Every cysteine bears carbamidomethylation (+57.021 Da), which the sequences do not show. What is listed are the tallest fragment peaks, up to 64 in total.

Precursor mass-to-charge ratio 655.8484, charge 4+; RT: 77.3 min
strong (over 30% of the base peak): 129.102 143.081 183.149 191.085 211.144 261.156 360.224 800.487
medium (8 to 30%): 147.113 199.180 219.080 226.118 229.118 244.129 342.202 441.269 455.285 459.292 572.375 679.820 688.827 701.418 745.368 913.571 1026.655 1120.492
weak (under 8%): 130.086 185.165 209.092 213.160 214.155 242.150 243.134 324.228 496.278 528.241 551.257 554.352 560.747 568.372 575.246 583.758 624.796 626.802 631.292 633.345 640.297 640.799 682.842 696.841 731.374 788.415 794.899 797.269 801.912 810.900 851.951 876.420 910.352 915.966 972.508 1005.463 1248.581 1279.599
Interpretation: SMPLIGDHQDEDKQLIVELVVNK
Assignment confidence: 90%
Precursor error: +2.6 ppm
Order not shown by the fragments: S1-M2, P3-Q14
Matched peaks:
129.102  y1-H2O
130.086  y1-NH3
147.113  y1
183.149  internal-PL-CO
185.165  internal-IV-CO
191.085  a2
211.144  internal-PL
213.160  internal-IV
214.155  internal-QL-CO
219.080  b2
229.118  internal-VE
242.150  internal-QL
243.134  internal-EL
244.129  y2-NH3
261.156  y2
324.228  internal-PLI
342.202  internal-IVE
360.224  y3
441.269  internal-VELV
455.285  internal-LIVE
459.292  y4
496.278  internal-PLIGD
572.375  y5
701.418  y6
800.487  y7
913.571  y8
1026.655  y9

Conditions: Organism of origin: Homo sapiens. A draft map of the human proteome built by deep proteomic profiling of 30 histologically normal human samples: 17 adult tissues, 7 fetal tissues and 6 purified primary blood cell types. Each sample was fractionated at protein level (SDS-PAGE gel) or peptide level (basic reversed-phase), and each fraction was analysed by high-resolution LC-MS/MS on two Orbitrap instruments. Conditions of this sample: clinical group: histologically normal; time: adult; material: frontal cortex; extract: basic reversed-phase peptide fractionation; method: basic reversed-phase fractionation, LTQ Orbitrap Elite; fraction: 14. The experiment used HCD for fragmentation.